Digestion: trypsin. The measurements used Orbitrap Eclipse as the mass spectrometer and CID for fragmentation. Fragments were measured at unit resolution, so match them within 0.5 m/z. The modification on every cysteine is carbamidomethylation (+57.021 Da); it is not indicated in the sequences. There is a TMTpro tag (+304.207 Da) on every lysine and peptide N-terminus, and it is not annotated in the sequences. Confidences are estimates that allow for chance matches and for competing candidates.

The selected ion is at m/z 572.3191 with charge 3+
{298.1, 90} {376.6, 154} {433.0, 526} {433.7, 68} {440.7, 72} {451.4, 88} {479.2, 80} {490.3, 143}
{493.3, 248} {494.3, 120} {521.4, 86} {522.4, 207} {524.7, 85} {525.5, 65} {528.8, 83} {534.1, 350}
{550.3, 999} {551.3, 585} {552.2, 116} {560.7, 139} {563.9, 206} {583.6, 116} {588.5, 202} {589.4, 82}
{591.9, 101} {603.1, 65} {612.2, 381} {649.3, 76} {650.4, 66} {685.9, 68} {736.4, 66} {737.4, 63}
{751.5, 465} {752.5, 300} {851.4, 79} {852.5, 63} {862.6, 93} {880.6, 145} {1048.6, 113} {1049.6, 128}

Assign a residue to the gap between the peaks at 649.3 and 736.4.
The observed gap, 87.1, agrees with the residue mass of serine (S), 87.0.

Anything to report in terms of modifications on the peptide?
Negative.

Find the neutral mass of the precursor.
Result 1713.935 Da; calc: (m/z − 1.00728) × 3.

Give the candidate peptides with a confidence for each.
GILYIDSVGFNGR [99%]

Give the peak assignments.
433.0 (b5²⁺); 490.3 (b6²⁺); 493.3 (y4); 534.1 (b7²⁺); 550.3 (y5); 583.6 (b8²⁺); 588.5 (b3); 589.4 (b3 isotope); 603.1 (b9-H2O²⁺); 612.2 (b9²⁺); 649.3 (y6); 736.4 (y7); 751.5 (b4); 851.4 (y8); 1048.6 (b7-H2O)

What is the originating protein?
Pantothenate kinase 2, mitochondrial (PANK2, Q9BZ23), residues 345 to 357.